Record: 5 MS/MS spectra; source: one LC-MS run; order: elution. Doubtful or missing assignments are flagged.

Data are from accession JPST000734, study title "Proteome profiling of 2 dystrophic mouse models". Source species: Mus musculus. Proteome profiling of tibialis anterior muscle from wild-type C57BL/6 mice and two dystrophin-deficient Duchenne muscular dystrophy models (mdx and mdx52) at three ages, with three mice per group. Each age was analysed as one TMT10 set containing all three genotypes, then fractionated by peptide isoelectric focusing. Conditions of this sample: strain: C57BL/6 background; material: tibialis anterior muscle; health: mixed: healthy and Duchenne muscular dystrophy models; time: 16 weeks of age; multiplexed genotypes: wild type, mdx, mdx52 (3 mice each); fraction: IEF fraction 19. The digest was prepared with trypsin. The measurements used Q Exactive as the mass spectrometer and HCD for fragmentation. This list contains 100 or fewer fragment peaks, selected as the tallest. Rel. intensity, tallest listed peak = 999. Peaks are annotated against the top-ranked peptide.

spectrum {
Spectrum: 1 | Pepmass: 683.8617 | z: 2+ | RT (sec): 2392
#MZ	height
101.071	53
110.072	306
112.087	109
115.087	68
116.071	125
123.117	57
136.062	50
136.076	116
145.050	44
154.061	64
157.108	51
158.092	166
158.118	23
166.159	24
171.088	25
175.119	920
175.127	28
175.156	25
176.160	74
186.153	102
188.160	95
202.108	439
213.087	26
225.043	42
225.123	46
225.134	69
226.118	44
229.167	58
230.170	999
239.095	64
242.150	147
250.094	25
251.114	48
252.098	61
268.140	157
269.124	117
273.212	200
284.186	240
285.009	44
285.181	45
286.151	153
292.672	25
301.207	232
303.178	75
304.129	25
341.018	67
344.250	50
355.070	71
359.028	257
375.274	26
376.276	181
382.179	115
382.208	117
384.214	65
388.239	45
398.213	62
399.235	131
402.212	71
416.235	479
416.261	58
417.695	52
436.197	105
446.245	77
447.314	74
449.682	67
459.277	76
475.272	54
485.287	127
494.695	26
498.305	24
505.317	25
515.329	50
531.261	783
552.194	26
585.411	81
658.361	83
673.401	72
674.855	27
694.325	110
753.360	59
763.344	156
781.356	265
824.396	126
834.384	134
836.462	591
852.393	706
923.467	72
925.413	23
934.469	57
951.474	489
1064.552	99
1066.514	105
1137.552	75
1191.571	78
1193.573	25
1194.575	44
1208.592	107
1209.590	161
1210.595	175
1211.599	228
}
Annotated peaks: y1 at 175.119 | y2 at 303.178 | y3 at 416.261 | y4 at 515.329 | y6 at 673.401 | y7 at 836.462 | y9 at 1066.514 | b1 at 301.207 | b2 at 416.235 | b3 at 531.261 | b4 at 694.325 | b5 at 781.356 | b6 at 852.393 | b8 at 1064.552 | y1-H2O at 157.108 | y1-NH3 at 158.092 | y2-NH3 at 286.151 | y3-NH3 at 399.235 | y4-NH3 at 498.305 | y8-NH3 at 934.469 | b5-H2O at 763.344 | b6-H2O at 834.384 | a1 at 273.212 | a2 at 388.239 | a5 at 753.360 | a6 at 824.396 | precursor-H2O++ at 674.855 | int(LQ) at 242.150 | immonium Q at 101.071 | immonium R-NH3 at 112.087 | immonium Y at 136.076 | intact tag at 230.170
Likeliest peptide: (tmt)-ADDYSAVLQR [0.99]

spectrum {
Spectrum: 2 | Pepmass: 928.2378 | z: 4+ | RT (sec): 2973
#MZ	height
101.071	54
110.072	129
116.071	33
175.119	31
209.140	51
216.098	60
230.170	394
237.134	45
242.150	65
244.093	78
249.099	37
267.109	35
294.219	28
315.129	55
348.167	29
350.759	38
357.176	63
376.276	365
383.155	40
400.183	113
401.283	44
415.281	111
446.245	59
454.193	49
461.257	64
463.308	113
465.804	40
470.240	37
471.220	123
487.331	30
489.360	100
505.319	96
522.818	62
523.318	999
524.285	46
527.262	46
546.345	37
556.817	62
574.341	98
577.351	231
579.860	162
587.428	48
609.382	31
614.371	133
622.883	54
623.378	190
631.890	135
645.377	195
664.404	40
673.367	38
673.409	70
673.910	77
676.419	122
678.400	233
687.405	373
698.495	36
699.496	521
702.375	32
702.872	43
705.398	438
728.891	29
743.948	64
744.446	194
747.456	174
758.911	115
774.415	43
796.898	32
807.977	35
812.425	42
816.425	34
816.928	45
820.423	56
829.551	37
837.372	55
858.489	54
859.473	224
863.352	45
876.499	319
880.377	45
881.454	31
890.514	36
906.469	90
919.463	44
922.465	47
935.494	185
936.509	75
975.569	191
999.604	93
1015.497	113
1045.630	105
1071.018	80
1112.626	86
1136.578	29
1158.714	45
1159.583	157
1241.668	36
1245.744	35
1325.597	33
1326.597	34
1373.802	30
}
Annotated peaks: y1 at 376.276 | y2 at 505.319 | y4 at 705.398 | y5 at 820.423 | y7++ at 524.285 | y10++ at 702.375 | y11++ at 758.911 | y12++ at 816.425 | b1 at 587.428 | b1++ at 294.219 | b2++ at 350.759 | b3 at 829.551 | b3++ at 415.281 | b4++ at 465.804 | b5 at 1045.630 | b5++ at 523.318 | b6 at 1158.714 | b6++ at 579.860 | b7 at 1245.744 | b7++ at 623.378 | b8 at 1373.802 | b8++ at 687.405 | b9++ at 743.948 | b10++ at 807.977 | y8-NH3 at 1159.583 | b7-H2O++ at 614.371 | b8-H2O++ at 678.400 | int(QGE) at 315.129 | int(VQE) at 357.176 | immonium Q at 101.071 | intact tag at 230.170 | y10++ isotope at 702.872 | b9++ isotope at 744.446 | y12++ isotope at 816.928
Likeliest peptide: (tmt)-K(tmt)LETDISQIQGEM(ox)EDIVQEARN(deam)AEEK(tmt) via the M+2 peak [0.90]

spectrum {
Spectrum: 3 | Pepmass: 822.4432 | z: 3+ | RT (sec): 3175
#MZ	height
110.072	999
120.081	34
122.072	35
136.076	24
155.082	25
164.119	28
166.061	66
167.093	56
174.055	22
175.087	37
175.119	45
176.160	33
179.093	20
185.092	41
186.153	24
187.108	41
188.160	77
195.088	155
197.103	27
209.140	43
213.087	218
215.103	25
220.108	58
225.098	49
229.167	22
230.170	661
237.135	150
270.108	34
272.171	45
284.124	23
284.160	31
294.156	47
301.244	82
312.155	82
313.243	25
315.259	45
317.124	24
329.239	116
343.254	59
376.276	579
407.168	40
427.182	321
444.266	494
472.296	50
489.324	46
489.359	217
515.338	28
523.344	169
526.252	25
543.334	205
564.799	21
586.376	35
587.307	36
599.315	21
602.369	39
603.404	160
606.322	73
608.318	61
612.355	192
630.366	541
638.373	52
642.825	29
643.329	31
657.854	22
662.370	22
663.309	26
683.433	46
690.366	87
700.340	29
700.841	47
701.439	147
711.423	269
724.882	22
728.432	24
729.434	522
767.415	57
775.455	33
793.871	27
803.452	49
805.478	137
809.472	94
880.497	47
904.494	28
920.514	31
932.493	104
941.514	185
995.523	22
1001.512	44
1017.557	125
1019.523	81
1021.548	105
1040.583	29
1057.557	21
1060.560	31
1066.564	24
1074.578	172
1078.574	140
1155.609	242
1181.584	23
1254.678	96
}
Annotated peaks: y1 at 376.276 | y2 at 489.359 | y3 at 603.404 | y4 at 805.478 | y6 at 1017.557 | y7 at 1074.578 | y8++ at 606.322 | b1 at 329.239 | b2 at 444.266 | b3 at 543.334 | b4 at 630.366 | b5 at 729.434 | b7 at 941.514 | b8 at 1040.583 | b9 at 1155.609 | b10 at 1254.678 | b12++ at 724.882 | y3-NH3 at 586.376 | y7-NH3 at 1057.557 | b4-H2O at 612.355 | b5-H2O at 711.423 | a1 at 301.244 | a3 at 515.338 | a4 at 602.369 | a5 at 701.439 | int(GP) at 155.082 | int(HG-CO) at 167.093 | int(PD-CO) at 185.092 | int(VS) at 187.108 | int(HG) at 195.088 | int(VH-CO) at 209.140 | int(PD) at 213.087 | int(DV) at 215.103 | int(VH) at 237.135 | int(GPD) at 270.108 | int(SVP) at 284.160 | int(VHG) at 294.156 | int(VPD) at 312.155 | int(W(ox)N) at 317.124 | int(HGPD) at 407.168 | int(PDVD) at 427.182 | int(PDVDV) at 526.252 | int(PDVDVH) at 663.309 | immonium H at 110.072 | intact tag at 230.170
Likeliest peptide: (tmt)-VDVSVPDVDVHGPDW(ox)NLK(tmt) [0.75]

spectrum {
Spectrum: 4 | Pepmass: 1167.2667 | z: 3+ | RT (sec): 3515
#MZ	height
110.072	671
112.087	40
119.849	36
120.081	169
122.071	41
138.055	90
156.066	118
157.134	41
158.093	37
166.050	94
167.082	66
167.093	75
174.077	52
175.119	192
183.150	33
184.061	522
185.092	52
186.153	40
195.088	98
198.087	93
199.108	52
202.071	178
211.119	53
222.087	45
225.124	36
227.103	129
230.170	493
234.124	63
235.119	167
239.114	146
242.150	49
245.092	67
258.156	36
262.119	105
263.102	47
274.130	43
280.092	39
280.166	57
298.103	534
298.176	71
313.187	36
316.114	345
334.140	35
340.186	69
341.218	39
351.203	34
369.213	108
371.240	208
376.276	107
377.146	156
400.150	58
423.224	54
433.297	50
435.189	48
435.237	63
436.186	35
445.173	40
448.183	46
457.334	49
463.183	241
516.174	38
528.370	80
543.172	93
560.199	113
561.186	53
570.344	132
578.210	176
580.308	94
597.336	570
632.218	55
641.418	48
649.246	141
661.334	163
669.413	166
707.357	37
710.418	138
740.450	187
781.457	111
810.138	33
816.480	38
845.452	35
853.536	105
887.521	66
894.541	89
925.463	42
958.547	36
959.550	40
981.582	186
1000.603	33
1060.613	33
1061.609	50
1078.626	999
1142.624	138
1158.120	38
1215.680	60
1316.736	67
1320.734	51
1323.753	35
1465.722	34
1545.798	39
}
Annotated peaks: y1 at 175.119 | y3 at 435.237 | y5 at 661.334 | y7 at 845.452 | y8 at 958.547 | y10 at 1142.624 | b4 at 707.357 | b6 at 925.463 | y1-NH3 at 158.093 | y2-CH4SO at 258.156 | y3-CH4SO at 371.240 | y4-NH3++ at 274.130 | y5-CH4SO at 597.336 | y6-CH4SO at 710.418 | y7-CH4SO at 781.457 | y8-CH4SO at 894.541 | y10-CH4SO at 1078.626 | y11-CH4SO at 1215.680 | y12-CH4SO at 1316.736 | y14-CH4SO at 1545.798 | immonium H at 110.072 | immonium R-NH3 at 112.087 | immonium F at 120.081 | intact tag at 230.170 | y8 isotope at 959.550
Likeliest peptide: (tmt)-TNFDAFPDK(succ)VAIQLNDTHPSLAIPELM(ox)R via the M+1 peak [0.40]

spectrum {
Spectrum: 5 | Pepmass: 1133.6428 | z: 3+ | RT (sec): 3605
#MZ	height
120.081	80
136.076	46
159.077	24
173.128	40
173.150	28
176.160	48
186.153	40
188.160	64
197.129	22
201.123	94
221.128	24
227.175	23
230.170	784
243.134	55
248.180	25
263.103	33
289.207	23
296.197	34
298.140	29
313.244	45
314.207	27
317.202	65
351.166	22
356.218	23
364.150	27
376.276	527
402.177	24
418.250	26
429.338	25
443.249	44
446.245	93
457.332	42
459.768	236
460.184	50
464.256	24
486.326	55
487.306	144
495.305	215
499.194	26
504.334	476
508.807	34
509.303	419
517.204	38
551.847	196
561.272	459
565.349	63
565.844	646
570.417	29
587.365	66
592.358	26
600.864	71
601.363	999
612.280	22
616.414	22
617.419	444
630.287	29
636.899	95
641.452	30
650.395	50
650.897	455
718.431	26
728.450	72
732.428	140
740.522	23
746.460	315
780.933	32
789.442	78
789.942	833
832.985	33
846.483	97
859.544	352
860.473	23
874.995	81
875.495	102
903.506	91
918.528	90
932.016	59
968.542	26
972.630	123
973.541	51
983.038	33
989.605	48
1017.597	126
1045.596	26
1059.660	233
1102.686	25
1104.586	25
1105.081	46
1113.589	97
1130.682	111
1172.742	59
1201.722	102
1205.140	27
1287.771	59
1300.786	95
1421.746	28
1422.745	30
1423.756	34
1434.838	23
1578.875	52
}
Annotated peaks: y1 at 376.276 | y2 at 504.334 | y3 at 617.419 | y4 at 746.460 | y5 at 859.544 | y6 at 972.630 | y7 at 1059.660 | y8 at 1172.742 | y9 at 1287.771 | y10 at 1434.838 | b1 at 317.202 | b2 at 446.245 | b3 at 561.272 | b4 at 918.528 | b4++ at 459.768 | b5 at 1017.597 | b5++ at 509.303 | b6 at 1130.682 | b6++ at 565.844 | b7 at 1201.722 | b7++ at 601.363 | b8 at 1300.786 | b8++ at 650.897 | b9++ at 732.428 | b10 at 1578.875 | b10++ at 789.942 | b11++ at 846.483 | b12++ at 874.995 | b13++ at 903.506 | b14++ at 932.016 | b17++ at 1113.589 | y2-H2O at 486.326 | y2-NH3 at 487.306 | y4-H2O at 728.450 | b7-H2O++ at 592.358 | b10-H2O++ at 780.933 | b15-H2O++ at 973.541 | b17-H2O++ at 1104.586 | b17-NH3++ at 1105.081 | b19-NH3++ at 1205.140 | a1 at 289.207 | a2 at 418.250 | a5 at 989.605 | a6 at 1102.686 | int(GT) at 159.077 | int(IS-CO) at 173.128 | int(IS) at 201.123 | int(IL) at 227.175 | int(LE) at 243.134 | int(FD) at 263.103 | int(ISI-H2O) at 296.197 | int(ISI) at 314.207 | int(ILE) at 356.218 | int(TFD) at 364.150 | int(K(tmt)V-CO) at 429.338 | int(SILE) at 443.249 | int(K(tmt)V) at 457.332 | int(K(tmt)VI) at 570.417 | int(K(tmt)VIA) at 641.452 | immonium F at 120.081 | immonium Y at 136.076 | intact tag at 230.170 | b12++ isotope at 875.495
Likeliest peptide: (tmt)-SEDK(tmt)VIAVYDLGGGTFDISILEIQK(tmt) via the M+1 peak [0.99]